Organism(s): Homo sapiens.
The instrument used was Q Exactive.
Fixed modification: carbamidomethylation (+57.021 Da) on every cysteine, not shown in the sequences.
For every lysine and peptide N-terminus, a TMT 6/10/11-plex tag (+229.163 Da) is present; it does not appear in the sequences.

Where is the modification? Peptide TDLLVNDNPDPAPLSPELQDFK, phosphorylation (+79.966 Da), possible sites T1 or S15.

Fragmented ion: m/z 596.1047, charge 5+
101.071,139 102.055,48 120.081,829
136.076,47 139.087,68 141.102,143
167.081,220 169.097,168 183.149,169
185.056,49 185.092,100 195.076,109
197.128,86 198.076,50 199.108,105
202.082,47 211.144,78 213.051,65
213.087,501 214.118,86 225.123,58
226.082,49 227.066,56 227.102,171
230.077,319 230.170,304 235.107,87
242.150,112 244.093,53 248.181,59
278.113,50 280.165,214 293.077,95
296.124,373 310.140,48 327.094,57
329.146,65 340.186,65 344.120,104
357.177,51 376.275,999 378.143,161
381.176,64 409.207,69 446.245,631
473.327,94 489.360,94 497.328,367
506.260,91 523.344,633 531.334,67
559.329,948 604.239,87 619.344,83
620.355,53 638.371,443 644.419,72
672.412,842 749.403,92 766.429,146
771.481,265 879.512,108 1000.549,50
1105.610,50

Supporting ion data: b2 at 446.245, b3 at 559.329 and b4 at 672.412. Fit: S15, not T1. site: S15 | peptide: TDLLVNDNPDPAPLS(+79.97)PELQDFK.

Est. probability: 0.99
Annotated peaks: y1 (376.275), b3 (559.329), b4 (672.412), immonium F (120.081), y2 (523.344), b2 (446.245), internal PD (213.087), y3 (638.371), internal ND (230.077), whole tag (230.170), b5 (771.481), internal PE (227.102), internal PL-CO (183.149), internal PA (169.097), internal PLS(+79.97) (378.143), y4 (766.429), internal PA-CO (141.102), immonium Q (101.071), internal LQ (242.150), y5 (879.512), internal PE-CO (199.108), internal NDN (344.120), internal PD-CO (185.092), y4-NH3 (749.403), internal PLS(+79.97)PE (604.239), internal VN (214.118), internal PL (211.144), a4 (644.419), a3 (531.334), internal VND (329.146), internal PEL (340.186), internal PDPA (381.176), internal QD (244.093), y3-H2O (620.355), internal LQD (357.177), b7 (1000.549), y7 (1105.610), immonium E (102.055), internal PDP (310.140), internal ND-CO (202.082)